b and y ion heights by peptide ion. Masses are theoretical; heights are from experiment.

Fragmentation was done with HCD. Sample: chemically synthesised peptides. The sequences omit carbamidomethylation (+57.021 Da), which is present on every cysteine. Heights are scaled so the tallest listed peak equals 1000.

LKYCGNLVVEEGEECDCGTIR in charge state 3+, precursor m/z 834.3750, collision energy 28
	175.119, 290 y1
	242.186, 97 b2
	288.203, 194 y2
	389.251, 65 y3
	425.218, 65 b7++
	441.184, 97 y7++
	446.272, 452 y4
	474.752, 65 b8++
	606.303, 677 y5
	721.330, 677 y6
	736.345, 258 b6
	849.429, 548 b7
	881.360, 1000 y7
	948.497, 677 b8
	1010.403, 839 y8
	1047.566, 387 b9
	1139.446, 290 y9
	1176.608, 194 b10
	1196.467, 968 y10
	1305.651, 97 b11
	1325.510, 419 y11
	1454.552, 355 y12
	1553.621, 226 y13

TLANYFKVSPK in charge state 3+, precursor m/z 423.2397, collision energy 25
	215.139, 100 b2
	244.166, 50 y2
	331.198, 60 y3
	430.266, 40 y4
	434.750, 70 y7++
	491.771, 120 y8++
	527.290, 1000 y9++
	558.361, 50 y5
	583.832, 210 y10++
	705.429, 90 y6
	868.493, 90 y7
	982.536, 30 y8

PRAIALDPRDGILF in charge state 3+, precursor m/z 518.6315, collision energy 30
	166.086, 660 y1
	254.161, 30 b2
	279.170, 120 y2
	369.219, 20 b7++
	438.282, 10 b4
	509.319, 50 b5
	553.309, 20 b10++
	581.820, 110 b11++
	622.404, 20 b6
	638.362, 630 b12++
	694.904, 580 b13++
	720.404, 10 y6
	737.430, 1000 b7
	817.457, 60 y7

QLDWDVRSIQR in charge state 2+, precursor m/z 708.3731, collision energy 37
	175.119, 360 y1
	242.150, 60 b2
	303.178, 30 y2
	357.177, 30 b3
	379.735, 1000 y6++
	416.262, 20 y3
	437.249, 30 y7++
	503.294, 170 y4
	530.288, 720 y8++
	587.802, 70 y9++
	644.344, 30 y10++
	758.463, 60 y6
	913.453, 30 b7
	1241.627, 40 b10

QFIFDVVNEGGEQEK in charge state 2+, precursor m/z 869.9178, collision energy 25
	147.113, 179 y1
	276.134, 718 b2
	389.218, 590 b3
	404.214, 51 y3
	533.257, 51 y4
	536.287, 51 b4
	590.278, 154 y5
	647.299, 436 y6
	651.314, 154 b5
	750.382, 154 b6
	776.342, 282 y7
	890.385, 974 y8
	989.453, 1000 y9
	1088.522, 359 y10
	1203.549, 615 y11
	1206.579, 128 b11
	1350.617, 872 y12
	1463.680, 359 b13

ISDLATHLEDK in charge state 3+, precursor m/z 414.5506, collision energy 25
	147.113, 60 y1
	201.123, 170 b2
	262.140, 130 y2
	316.150, 120 b3
	321.166, 20 y5++
	371.690, 40 y6++
	391.182, 30 y3
	407.209, 90 y7++
	463.751, 220 y8++
	504.266, 70 y4
	521.264, 280 y9++
	564.780, 1000 y10++
	641.325, 100 y5
	738.378, 20 b7
	742.373, 210 y6
	813.410, 240 y7
	926.494, 50 y8

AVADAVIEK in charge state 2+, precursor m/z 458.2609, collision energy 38
	147.113, 430 y1
	171.113, 980 b2
	242.150, 30 b3
	276.155, 560 y2
	357.177, 1000 b4
	389.239, 750 y3
	488.308, 160 y4
	559.345, 240 y5
	674.372, 230 y6
	745.409, 490 y7

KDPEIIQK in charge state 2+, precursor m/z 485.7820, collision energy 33
	147.113, 1000 y1
	244.129, 310 b2
	275.171, 241 y2
	364.221, 345 y6++
	388.255, 207 y3
	470.225, 34 b4
	501.340, 138 y4
	583.309, 172 b5
	630.382, 69 y5
	696.393, 138 b6
	727.435, 862 y6
	824.451, 69 b7
	842.462, 276 y7

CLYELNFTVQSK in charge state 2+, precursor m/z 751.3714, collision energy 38
	147.113, 148 y1
	234.145, 333 y2
	274.122, 1000 b2
	362.203, 407 y3
	437.185, 444 b3
	461.272, 333 y4
	562.320, 259 y5
	566.228, 74 b4
	709.388, 185 y6
	823.431, 185 y7
	936.515, 185 y8
	1065.557, 111 y9
	1228.621, 111 y10

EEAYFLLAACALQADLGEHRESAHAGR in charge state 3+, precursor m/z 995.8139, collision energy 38
	175.119, 310 y1
	232.140, 110 y2
	259.092, 520 b2
	303.178, 160 y3
	330.130, 520 b3
	440.236, 140 y4
	493.193, 80 b4
	510.758, 310 y9++
	511.274, 200 y5
	575.279, 20 y10++
	598.306, 260 y6
	603.790, 70 y11++
	640.261, 20 b5
	660.332, 1000 y12++
	717.845, 70 y13++
	727.348, 180 y7
	753.364, 80 y14++
	817.393, 50 y15++
	866.429, 80 b7
	873.935, 70 y16++
	883.449, 20 y8
	909.454, 90 y17++
	989.469, 130 y18++
	1020.508, 80 y9
	1024.988, 170 y19++
	1051.996, 50 b19++
	1060.506, 240 y20++
	1117.048, 170 y21++
	1173.590, 90 y22++
	1206.572, 20 y11
	1247.124, 60 y23++
	1319.656, 50 y12
	1505.720, 20 y14

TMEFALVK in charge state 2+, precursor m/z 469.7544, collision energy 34
	147.113, 330 y1
	233.095, 330 b2
	246.181, 400 y2
	359.265, 230 y3
	362.138, 50 b3
	419.231, 30 y7++
	430.302, 240 y4
	577.371, 380 y5
	706.413, 1000 y6
	837.454, 160 y7

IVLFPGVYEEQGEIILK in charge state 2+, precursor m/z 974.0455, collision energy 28
	147.113, 50 y1
	213.160, 460 b2
	260.197, 70 y2
	326.244, 690 b3
	373.281, 40 y3
	473.312, 110 b4
	486.365, 30 y4
	570.365, 20 b5
	627.386, 10 b6
	672.429, 30 y6
	726.455, 40 b7
	737.893, 1000 y13++
	800.488, 40 y7
	811.427, 380 y14++
	867.969, 10 y15++
	929.530, 60 y8
	1058.573, 80 y9
	1221.636, 220 y10
	1320.705, 30 y11
	1377.726, 70 y12
	1474.779, 700 y13
	1621.847, 50 y14